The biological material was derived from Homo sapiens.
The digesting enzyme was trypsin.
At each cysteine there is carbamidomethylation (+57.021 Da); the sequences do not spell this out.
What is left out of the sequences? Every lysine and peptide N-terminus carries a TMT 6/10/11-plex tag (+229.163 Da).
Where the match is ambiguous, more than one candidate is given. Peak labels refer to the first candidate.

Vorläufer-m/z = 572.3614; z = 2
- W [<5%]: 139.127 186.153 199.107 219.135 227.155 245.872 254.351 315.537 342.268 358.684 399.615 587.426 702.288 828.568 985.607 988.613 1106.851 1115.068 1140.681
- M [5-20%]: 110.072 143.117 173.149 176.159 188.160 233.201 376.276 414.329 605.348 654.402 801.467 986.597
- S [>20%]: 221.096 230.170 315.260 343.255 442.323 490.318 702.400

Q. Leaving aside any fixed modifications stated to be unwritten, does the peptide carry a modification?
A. No, none to report.

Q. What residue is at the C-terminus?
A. K, lysine.

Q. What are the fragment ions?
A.
cleaved tag	230.170
a1	315.260
b1	343.255
y1	376.276
a2	414.329
b2	442.323
y3	490.318
y4	605.348
b4	654.402
y5	702.400
y6	801.467

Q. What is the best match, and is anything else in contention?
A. LVPDGGK
Reliability: very high, 99%
Not ruled out: none in contention